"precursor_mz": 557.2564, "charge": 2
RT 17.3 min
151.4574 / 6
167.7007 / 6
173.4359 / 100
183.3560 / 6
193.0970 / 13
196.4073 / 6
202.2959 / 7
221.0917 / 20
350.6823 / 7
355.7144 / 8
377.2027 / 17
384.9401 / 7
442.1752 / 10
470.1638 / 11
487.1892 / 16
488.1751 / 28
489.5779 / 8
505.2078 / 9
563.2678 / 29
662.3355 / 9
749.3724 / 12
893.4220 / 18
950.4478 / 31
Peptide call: YGGSSVADTEK
Reliability: secure, 99%
PTMs: none | Monoisotopic mass: 1112.4986 Da | Precursor error: -0.3 ppm | Backbone bonds with an ion: 6 of 10 | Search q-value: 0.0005 | Protein: Aspartokinase (lysC, Q188C0) | Residues: 8-18 | Measured neutral mass: 1112.498 Da
Fragment assignments: y10 at 950.4478 | y5 at 563.2678 | b2 at 221.0917 | y9 at 893.4220 | y3 at 377.2027 | a2 at 193.0970 | y7 at 749.3724 | y6 at 662.3355

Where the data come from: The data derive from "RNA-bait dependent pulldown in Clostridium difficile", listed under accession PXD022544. Taxon: Clostridioides difficile 630. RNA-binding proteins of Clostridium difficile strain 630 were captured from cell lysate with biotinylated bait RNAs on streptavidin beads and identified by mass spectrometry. Sample conditions: strain: 630; material: cell lysate; extract: RNA-bait pull-down eluate (streptavidin beads). Cleavage enzyme: trypsin. Instrument: Orbitrap Fusion, HCD.